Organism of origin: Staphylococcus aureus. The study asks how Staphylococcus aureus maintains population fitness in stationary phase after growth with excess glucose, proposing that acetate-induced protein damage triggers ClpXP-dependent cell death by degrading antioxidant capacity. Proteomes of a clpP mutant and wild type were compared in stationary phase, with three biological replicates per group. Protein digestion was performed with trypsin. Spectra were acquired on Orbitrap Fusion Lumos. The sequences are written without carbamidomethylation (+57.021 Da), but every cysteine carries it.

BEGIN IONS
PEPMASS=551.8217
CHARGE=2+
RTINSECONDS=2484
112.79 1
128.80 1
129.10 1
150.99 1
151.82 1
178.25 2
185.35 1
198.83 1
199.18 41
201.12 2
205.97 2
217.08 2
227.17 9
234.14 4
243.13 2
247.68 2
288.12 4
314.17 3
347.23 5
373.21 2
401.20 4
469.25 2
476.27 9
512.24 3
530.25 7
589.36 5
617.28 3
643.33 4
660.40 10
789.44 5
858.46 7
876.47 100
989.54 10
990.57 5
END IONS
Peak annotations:
mz,ion
129.10,y1-H2O
199.18,a2
201.12,int(IS)
217.08,int(SE)
227.17,b2
234.14,y2
243.13,int(IE)
288.12,int(SEA)
314.17,int(EAI)
347.23,y3
401.20,int(ISEA)
476.27,y4
589.36,y5
660.40,y6
789.44,y7
858.46,y8-H2O
876.47,y8
989.54,y9
Peptide call: IISEAIELSK, secure
Formula: C49H87N11O17
Calculated mass: 1101.6281 Da
Share of listed intensity explained: 85%
Backbone bonds with an ion: 8 of 9
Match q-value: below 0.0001
Observed mass: 1101.629 Da